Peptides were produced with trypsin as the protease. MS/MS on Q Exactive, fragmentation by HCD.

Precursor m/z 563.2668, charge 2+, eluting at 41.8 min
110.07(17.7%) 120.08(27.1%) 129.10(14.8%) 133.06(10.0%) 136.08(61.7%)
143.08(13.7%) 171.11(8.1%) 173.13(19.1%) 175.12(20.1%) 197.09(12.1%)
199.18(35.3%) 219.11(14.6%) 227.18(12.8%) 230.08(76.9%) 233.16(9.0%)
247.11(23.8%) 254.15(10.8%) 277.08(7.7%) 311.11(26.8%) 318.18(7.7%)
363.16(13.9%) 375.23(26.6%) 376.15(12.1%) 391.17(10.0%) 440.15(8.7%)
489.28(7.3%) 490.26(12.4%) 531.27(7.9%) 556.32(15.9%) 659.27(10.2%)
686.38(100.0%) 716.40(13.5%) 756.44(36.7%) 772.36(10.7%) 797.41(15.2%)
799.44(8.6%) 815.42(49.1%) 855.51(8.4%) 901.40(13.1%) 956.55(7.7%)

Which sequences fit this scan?
YM(ox)EPVDLSR - 99%

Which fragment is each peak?
136.08 (Imm-Y) | 175.12 (y1) | 247.11 (b2-CH4SO) | 311.11 (b2) | 375.23 (y3) | 376.15 (b3-CH4SO) | 440.15 (b3) | 490.26 (y4) | 531.27 (precursor-CH4SO²⁺) | 686.38 (y6) | 797.41 (y7-H2O) | 815.42 (y7)